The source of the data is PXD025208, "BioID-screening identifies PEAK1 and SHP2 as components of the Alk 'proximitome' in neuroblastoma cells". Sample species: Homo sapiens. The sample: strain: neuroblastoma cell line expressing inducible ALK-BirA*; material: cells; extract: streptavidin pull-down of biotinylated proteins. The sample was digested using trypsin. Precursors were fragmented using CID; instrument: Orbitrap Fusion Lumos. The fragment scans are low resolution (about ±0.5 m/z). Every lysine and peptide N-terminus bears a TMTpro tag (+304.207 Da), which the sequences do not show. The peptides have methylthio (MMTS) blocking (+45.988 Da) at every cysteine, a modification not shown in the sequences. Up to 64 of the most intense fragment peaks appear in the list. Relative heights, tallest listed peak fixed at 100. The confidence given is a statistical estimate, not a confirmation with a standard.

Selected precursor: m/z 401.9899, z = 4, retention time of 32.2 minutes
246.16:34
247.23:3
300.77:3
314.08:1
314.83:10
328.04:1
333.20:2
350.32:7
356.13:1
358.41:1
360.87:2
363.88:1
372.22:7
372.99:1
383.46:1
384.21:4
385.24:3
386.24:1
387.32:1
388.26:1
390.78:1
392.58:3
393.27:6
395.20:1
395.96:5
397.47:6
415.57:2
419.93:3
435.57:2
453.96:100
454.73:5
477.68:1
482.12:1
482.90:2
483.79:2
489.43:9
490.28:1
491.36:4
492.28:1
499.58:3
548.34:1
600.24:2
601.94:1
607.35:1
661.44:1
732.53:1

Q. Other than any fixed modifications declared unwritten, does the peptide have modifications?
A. No, none to report.

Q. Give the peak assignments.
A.
y2	246.16
y5(2+)	453.96
y6(2+)	489.43
b2	491.36
b3(2+)	314.83
b4(2+)	350.32
b2 13C	492.28

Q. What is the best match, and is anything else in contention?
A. GEHALKDAR
Conf.: near certain
Other contenders: none found

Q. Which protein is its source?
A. Keratin, type II cytoskeletal 2 epidermal (KRT2, P35908), residues 431 to 439.

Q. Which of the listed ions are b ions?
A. b2, b3 and b4.